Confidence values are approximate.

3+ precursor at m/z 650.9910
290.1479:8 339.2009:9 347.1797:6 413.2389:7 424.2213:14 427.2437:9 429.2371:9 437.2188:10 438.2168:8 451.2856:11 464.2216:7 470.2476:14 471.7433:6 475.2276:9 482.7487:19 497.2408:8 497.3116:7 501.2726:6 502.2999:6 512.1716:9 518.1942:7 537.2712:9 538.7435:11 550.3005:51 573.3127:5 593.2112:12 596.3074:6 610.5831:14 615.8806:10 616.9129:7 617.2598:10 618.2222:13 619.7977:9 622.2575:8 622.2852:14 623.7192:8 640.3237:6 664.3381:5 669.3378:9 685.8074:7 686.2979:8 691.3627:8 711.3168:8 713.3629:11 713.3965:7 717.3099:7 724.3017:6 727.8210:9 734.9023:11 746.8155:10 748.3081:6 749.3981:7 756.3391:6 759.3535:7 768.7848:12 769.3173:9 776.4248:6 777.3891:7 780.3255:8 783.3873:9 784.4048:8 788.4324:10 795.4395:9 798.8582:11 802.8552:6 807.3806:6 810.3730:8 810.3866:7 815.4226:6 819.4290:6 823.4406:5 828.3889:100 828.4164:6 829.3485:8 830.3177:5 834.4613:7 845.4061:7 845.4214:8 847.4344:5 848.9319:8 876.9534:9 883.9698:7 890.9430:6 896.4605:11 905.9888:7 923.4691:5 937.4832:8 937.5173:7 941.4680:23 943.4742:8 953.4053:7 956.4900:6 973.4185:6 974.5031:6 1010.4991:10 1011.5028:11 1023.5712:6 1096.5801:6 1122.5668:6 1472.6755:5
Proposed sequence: KIENYQSFIDYLFDR - 90%
Calculated mass: 1949.9523 Da | Explained intensity: 29% | Backbone bonds with an ion: 6 of 14 | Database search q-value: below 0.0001
Interpreted peaks:
  828.3889 y6
  550.3005 y4
  941.4680 y7
  424.2213 internal YLF
  1011.5028 b8 isotope
  713.3629 y5
  437.2188 y3
  1010.4991 b8
  619.7977 b10++
  290.1479 y2
  810.3730 y6-H2O
  497.2408 b8-NH3++
  845.4214 b7-H2O
  759.3535 b6-NH3
  923.4691 y7-H2O

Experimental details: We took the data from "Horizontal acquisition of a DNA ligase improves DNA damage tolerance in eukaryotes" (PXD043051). In terms of species, the sample is from Adineta vaga. Sample details: material: whole animal soluble protein extract. Proteins were cut into peptides with trypsin. The instrument was timsTOF Pro.